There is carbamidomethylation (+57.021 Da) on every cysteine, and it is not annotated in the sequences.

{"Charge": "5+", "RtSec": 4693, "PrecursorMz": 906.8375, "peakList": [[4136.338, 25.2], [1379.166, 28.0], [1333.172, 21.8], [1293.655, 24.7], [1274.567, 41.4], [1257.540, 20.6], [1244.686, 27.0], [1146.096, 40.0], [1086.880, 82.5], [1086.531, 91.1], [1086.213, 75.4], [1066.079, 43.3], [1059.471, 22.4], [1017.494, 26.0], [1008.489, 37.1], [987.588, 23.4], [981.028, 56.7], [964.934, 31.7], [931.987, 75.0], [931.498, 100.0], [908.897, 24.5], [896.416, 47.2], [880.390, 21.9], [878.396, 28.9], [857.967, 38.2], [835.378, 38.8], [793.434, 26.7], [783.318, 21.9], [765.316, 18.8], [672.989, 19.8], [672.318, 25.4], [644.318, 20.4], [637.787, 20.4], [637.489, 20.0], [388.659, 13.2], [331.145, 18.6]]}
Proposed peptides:
  IHDENSSLYNTPPCFGIYMCGLVFEDLLEQGGLKEVEKK - 90%
Modified residues: only the fixed ones
Error: -1.8 ppm
Explained intensity: 56%
Backbone bonds with an ion: 12 of 38
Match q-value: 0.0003
Neutral mass: 4529.151 Da
Fragment assignments: int CGL at 331.145, b11^2 at 637.787, int PPCFGI at 672.318, b7-H2O at 765.316, b7 at 783.318, y14^2 at 793.434, y15^2 at 857.967, b8-H2O at 878.396, b8 at 896.416, y16^2 at 931.498, b17-NH3^2 at 964.934, y17^2 at 981.028, y9 at 987.588, b9 at 1059.471, y19^2 at 1066.079, y28^3 at 1086.213, y20^2 at 1146.096, y11 at 1244.686, b11-NH3 at 1257.540, b11 at 1274.567

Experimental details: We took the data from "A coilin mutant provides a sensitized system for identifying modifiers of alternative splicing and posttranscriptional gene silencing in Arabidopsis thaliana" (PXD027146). Species of origin: Arabidopsis thaliana. Conditions of this sample: strain: Col-0; material: seedlings; time: 2 weeks old. Protein cleavage by trypsin. The instrument was Q Exactive, and the fragmentation method was HCD.